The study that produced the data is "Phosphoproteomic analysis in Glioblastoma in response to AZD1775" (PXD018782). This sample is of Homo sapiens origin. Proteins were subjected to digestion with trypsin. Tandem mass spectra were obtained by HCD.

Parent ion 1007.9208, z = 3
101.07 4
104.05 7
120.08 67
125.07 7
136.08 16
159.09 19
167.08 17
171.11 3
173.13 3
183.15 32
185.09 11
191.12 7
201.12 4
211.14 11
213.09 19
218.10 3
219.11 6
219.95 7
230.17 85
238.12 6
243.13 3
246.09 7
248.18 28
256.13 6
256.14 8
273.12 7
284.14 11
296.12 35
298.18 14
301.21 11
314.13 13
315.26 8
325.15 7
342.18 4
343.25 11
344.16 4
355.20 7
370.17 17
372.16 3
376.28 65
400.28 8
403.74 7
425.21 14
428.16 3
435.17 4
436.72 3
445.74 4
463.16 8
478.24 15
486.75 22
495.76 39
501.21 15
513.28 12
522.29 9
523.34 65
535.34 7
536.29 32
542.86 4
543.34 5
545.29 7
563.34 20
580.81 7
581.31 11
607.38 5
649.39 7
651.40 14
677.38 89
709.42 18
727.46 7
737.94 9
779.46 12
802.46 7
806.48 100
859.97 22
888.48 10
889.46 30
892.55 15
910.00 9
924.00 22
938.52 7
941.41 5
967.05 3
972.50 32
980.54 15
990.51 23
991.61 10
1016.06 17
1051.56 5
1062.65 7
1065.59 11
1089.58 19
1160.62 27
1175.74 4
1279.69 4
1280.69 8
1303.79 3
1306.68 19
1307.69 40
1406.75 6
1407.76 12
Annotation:
ion	m/z
whole tag	230.17
F immonium	120.08
y2	523.34
y1	376.28
b11^2	859.97
b13^2	924.00
b15^2	1016.06
y5	892.55
b14^2	980.54
y3	651.40
y4	779.46
b16^2	1065.59
b1	301.21
b12^2	888.48
y6	991.61
b9^2	737.94
b10^2	802.46
y7	1062.65
b5	727.46
b3	543.34
b7^2	607.38
Q immonium	101.07
b6^2	542.86
y8	1175.74
y10	1303.79
Candidate: (+229.16)-AIEALK(+229.16)EFNEDGALAVLQQFK(+229.16), probability 99%
Mods: a TMT 6/10/11-plex tag on the N-terminus, a TMT 6/10/11-plex tag on K6 and a TMT 6/10/11-plex tag on K21
Chemical formula: C130[13C]12H228N29[15N]3O39
Monoisotopic mass: 3020.7155 Da
Precursor mass error: +8.3 ppm
Bonds covered: 17 of 20
Protein match: Heterogeneous nuclear ribonucleoprotein Q (SYNCRIP, O60506)
Species: Homo sapiens
Precursor neutral mass: 3020.741 Da
Residues whose order the peaks leave open: I2-E3, A4-L5, F8-N9